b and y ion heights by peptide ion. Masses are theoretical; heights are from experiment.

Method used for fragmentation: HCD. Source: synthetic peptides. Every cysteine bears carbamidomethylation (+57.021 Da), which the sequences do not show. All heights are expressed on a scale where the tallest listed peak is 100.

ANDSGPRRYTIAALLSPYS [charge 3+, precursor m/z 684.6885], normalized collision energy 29
106.050   4% y(1)
269.113   5% y(2)
366.166   30% y(3)
453.198   5% y(4)
651.831   1% b(12)^2
687.350   13% b(13)^2
743.892   26% b(14)^2
800.434   30% b(15)^2
821.440   3% y(8)
843.950   100% b(16)^2
974.008   7% b(18)^2

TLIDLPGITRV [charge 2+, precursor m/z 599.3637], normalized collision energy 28
215.139   39% b(2)
321.700   7% y(6)^2
328.223   4% b(3)
375.235   2% y(3)
378.242   3% y(7)^2
443.250   21% b(4)
492.298   2% y(9)^2
545.341   5% y(5)
556.334   5% b(5)
642.393   100% y(6)
755.477   19% y(7)
870.504   40% y(8)
983.588   37% y(9)

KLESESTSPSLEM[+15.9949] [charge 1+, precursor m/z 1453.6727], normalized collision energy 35
166.053   8% y(1)
242.186   4% b(2)
295.096   11% y(2)
371.229   12% b(3)
408.180   12% y(3)
458.261   15% b(4)
495.212   4% y(4)
587.304   27% b(5)
592.265   100% y(5)
674.336   28% b(6)
679.297   26% y(6)
775.383   32% b(7)
780.344   3% y(7)
862.415   89% b(8)
867.376   4% y(8)
959.468   6% b(9)
1046.500   13% b(10)
1159.584   22% b(11)
1288.627   22% b(12)

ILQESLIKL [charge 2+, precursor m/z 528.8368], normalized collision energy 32
132.102   8% y(1)
227.175   58% b(2)
260.197   92% y(2)
287.202   1% y(5)^2
355.234   15% b(3)
373.281   26% y(3)
415.753   9% y(7)^2
472.295   11% y(8)^2
484.277   5% b(4)
486.365   9% y(4)
571.309   34% b(5)
573.397   31% y(5)
684.393   17% b(6)
702.440   45% y(6)
797.477   2% b(7)
830.498   100% y(7)
925.572   2% b(8)
943.582   49% y(8)